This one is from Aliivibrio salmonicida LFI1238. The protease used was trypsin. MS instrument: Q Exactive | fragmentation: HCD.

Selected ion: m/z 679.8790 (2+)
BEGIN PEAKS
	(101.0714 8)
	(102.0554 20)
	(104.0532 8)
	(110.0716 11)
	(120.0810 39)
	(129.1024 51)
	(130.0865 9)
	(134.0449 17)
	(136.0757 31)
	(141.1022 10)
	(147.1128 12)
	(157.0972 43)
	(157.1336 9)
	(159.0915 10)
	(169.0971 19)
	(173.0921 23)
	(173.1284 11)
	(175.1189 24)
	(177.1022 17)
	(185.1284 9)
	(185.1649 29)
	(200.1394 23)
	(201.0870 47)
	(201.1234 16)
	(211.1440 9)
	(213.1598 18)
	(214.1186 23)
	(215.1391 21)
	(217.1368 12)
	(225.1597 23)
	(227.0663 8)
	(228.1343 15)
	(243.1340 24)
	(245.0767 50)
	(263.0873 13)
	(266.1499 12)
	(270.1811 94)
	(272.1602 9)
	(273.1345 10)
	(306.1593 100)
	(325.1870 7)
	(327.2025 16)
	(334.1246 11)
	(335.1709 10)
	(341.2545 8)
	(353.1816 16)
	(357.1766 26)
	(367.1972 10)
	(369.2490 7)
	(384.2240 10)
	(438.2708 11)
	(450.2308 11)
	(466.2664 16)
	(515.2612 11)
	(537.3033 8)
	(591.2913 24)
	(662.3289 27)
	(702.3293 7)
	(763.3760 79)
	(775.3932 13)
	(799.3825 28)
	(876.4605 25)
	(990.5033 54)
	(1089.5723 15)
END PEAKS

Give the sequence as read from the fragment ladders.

The precursor at m/z 679.8790 with charge 2+ has a neutral mass of 1357.743 Da.

Here is the y series, read from the C-terminus and starting from water plus a proton (19.018):
y1 175.1189: +156.1011 = R
y2 306.1593: +131.0404 = M
y? 591.2913: +285.1320 = a gap consistent with E + R, or V + W
y? 662.3289: +71.0376 = A
y? 763.3760: +101.0471 = T
y? 876.4605: +113.0845 = L/I
y? 990.5033: +114.0428 = N
y? 1089.5723: +99.0690 = V
The last y ion falls 269.18 short of MH+, which corresponds to a gap consistent with L/I + R

b series from the N-terminal end, starting value H+ (1.007):
b? 157.0972: +156.0899 = a gap consistent with R, or G + V
b? 270.1811: +113.0839 = L/I
b? 369.2490: +99.0679 = V

The steps fix (156.0899 Da)LVNLTA(285.1320 Da)MR, where a mass stands for residues that they leave open. Leu and Ile weigh the same, so both are written L.

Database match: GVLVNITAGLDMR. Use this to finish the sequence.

GV weighs 156.090, for the gap of 156.0899.
GLD weighs 285.132, for the gap of 285.1320.
The whole peptide comes to 1357.739 Da, against 1357.743 measured.

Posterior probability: 99%
Assignments:
ion	m/z
y1+	175.12
y2+	306.16
y5+	591.29
y6+	662.33
y7+	763.38
y8+	876.46
y9+	990.50
y10+	1089.57
b2+	157.10
b3+	270.18
b4+	369.25
b5-NH3+	466.27
a2+	129.10
a4+	341.25
int. TA	173.09
int. VL-CO	185.16
int. NI-CO	200.14
int. VL	213.16
int. VN	214.12
int. IT	215.14
int. NI	228.13
int. LVN	327.20
int. AGLD	357.18
imm M	104.05